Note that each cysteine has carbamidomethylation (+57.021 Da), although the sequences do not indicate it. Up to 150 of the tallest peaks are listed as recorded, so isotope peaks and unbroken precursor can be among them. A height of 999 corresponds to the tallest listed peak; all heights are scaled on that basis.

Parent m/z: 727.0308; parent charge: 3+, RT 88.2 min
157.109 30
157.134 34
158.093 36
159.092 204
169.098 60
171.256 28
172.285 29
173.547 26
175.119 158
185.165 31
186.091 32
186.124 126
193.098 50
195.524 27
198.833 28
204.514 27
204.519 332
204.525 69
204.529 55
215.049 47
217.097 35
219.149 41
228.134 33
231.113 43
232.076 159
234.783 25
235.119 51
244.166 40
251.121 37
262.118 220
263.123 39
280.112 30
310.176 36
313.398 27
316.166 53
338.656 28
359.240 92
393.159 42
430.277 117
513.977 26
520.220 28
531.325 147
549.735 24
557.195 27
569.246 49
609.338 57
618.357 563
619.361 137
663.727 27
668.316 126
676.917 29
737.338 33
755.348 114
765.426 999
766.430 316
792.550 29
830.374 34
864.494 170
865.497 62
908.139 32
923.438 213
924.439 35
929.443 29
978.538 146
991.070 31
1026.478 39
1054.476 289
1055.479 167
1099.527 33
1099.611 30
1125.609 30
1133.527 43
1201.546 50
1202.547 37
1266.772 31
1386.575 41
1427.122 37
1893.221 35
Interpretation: GYNPHVSPAMFNVFSTAALR
ID confidence: 99%
Formula: C99H147N27O27S; Calculated monoisotopic mass: 2178.0680 Da; Error: +1.2 ppm; Bonds covered: 13 of 19; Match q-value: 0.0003; Measured neutral mass: 2178.071 Da; Order taken from the database: G1-H5, P8-A9, A18-L19
Assignments:
| m/z | ion |
|---|---|
| 157.11 | y_1-H2O |
| 158.09 | y_1-NH3 |
| 169.10 | internal-PA |
| 175.12 | y_1 |
| 193.10 | a_2 |
| 235.12 | internal-PH |
| 262.12 | internal-FN |
| 263.12 | internal-FN iso1 |
| 359.24 | y_3 |
| 393.16 | internal-MFN |
| 430.28 | y_4 |
| 531.33 | y_5 |
| 569.25 | b_5 |
| 618.36 | y_6 |
| 619.36 | y_6 iso1 |
| 668.32 | b_6 |
| 737.34 | b_7-H2O |
| 755.35 | b_7 |
| 765.43 | y_7 |
| 766.43 | y_7 iso1 |
| 864.49 | y_8 |
| 865.50 | y_8 iso1 |
| 923.44 | b_9 |
| 924.44 | b_9 iso1 |
| 978.54 | y_9 |
| 1026.48 | a_10 |
| 1054.48 | b_10 |
| 1055.48 | b_10 iso1 |
| 1125.61 | y_10 |
| 1201.55 | b_11 |
| 1202.55 | b_11 iso1 |

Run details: The protease here was trypsin. The instrument used was Q Exactive.